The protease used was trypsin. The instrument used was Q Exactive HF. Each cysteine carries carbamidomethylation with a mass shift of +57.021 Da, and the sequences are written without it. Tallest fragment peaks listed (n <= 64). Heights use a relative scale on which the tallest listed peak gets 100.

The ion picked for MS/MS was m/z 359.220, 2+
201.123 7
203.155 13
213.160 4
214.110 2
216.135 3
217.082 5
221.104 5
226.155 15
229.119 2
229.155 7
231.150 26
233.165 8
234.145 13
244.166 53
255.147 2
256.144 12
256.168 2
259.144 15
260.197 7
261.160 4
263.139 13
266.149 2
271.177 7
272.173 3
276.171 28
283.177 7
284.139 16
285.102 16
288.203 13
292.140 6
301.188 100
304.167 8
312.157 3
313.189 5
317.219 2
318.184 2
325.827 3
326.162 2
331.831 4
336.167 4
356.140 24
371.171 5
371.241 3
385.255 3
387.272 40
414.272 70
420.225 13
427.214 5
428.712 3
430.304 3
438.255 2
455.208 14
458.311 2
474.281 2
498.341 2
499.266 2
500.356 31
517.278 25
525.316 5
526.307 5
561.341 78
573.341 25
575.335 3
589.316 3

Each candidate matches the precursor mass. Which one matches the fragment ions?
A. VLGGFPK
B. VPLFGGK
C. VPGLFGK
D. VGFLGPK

VGFLGPK, listed as D. Looking at matched b and y ions, we get 2 for A, 1 for B, 1 for C and 5 for D.

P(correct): 85%
Explained peaks: 226.16 -> y2-H2O, 233.17 -> int. FL-CO, 244.17 -> y2, 261.16 -> int. FL, 276.17 -> a3, 283.18 -> y3-H2O, 301.19 -> y3, 304.17 -> b3, 318.18 -> int. GFL, 414.27 -> y4, 561.34 -> y5